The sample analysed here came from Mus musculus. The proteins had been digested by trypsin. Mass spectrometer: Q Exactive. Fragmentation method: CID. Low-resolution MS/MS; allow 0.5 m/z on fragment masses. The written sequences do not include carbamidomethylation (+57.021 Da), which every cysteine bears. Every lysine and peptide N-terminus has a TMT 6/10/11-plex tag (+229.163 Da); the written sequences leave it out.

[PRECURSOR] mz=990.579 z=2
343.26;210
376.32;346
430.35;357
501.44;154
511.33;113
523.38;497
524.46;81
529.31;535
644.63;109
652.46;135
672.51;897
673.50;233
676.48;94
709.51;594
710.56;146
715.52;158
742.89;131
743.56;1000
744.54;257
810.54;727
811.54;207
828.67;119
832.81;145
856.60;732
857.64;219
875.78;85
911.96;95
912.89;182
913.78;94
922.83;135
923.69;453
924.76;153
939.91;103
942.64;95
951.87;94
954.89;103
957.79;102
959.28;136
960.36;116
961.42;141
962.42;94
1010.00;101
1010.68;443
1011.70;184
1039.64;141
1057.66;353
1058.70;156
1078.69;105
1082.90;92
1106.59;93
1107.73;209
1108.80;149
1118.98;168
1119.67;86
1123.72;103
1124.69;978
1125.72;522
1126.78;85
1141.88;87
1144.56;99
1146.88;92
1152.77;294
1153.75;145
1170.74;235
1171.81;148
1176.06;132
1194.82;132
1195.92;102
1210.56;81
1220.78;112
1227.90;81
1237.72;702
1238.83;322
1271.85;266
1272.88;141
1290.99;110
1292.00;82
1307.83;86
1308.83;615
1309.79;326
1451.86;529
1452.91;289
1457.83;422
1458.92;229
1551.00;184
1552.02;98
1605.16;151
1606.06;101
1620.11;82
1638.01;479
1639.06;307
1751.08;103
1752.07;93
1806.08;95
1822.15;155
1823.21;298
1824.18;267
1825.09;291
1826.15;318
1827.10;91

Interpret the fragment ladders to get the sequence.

Taking the precursor at m/z 990.579 with its charge of 2+, we get a neutral mass of 1979.143 Da.

y series (read from the C-terminus; start 19.018, water plus a proton):
y1 376.32: +357.30 = K(+229.16)
y2 523.38: +147.06 = F
y3 652.46: +129.08 = E
y4 709.51: +57.05 = G
y5 810.54: +101.03 = T
y6 923.69: +113.15 = L/I
y7 1010.68: +86.99 = S
y8 1124.69: +114.01 = N
y9 1237.72: +113.03 = L/I
y10 1308.83: +71.11 = A
y ion 1451.86: +143.03 = residues left unassigned
y ion 1551.00: +99.14 = V
y ion 1638.01: +87.01 = S
Whole peptide (MH+) minus the last y ion: 342.14 = L/I with the terminal +229.16

With a proton (1.007) as the starting point, the b ladder from the N-terminus reads:
b1 343.26: +342.25 = L/I with the terminal +229.16
b2 430.35: +87.09 = S
b3 529.31: +98.96 = V
b ion 672.51: +143.20 = residues left unassigned
b ion 743.56: +71.05 = A
b ion 856.60: +113.04 = L/I
b ion 1057.66: +201.06 = tentatively N + S, order unknown
b ion 1170.74: +113.08 = L/I
b ion 1271.85: +101.11 = T
b ion 1457.83: +185.98 = tentatively W, or A + D, or E + G, or S + V, order unknown
What remains between the final b ion and the whole peptide (MH+, less water)? 504.31 = tentatively F + K(+229.16), or K(+229.16) + M(+15.99), order unknown

Partial sequence: LSV<gap 143.20>ALNSLTGEFK. L stands for leucine or isoleucine, which have the same mass.

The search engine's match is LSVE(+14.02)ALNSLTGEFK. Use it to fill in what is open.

143.20 = E(+14.02) (calculated 143.058)
The peptide's calculated mass is 1979.134 Da.

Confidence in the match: probable
Identified fragments: 343.26 is b1; 376.32 is y1; 430.35 is b2; 501.44 is a3; 511.33 is b3-H2O; 523.38 is y2; 524.46 is y2 13C; 529.31 is b3; 652.46 is y3; 672.51 is b4; 673.50 is b4 13C; 709.51 is y4; 710.56 is y4 13C; 715.52 is a5; 743.56 is b5; 744.54 is b5 13C; 810.54 is y5; 811.54 is y5 13C; 828.67 is a6; 856.60 is b6; 857.64 is b6 13C; 923.69 is y6; 924.76 is y6 13C; 942.64 is a7; 1010.68 is y7; 1011.70 is y7 13C; 1039.64 is b8-H2O; 1057.66 is b8; 1058.70 is b8 13C; 1124.69 is y8; 1125.72 is y8 13C; 1152.77 is b9-H2O; 1170.74 is b9; 1171.81 is b9 13C; 1220.78 is y9-NH3; 1237.72 is y9; 1238.83 is y9 13C; 1271.85 is b10; 1272.88 is b10 13C; 1308.83 is y10; 1309.79 is y10 13C; 1451.86 is y11; 1452.91 is y11 13C; 1457.83 is b12; 1458.92 is b12 13C; 1551.00 is y12; 1552.02 is y12 13C; 1638.01 is y13; 1639.06 is y13 13C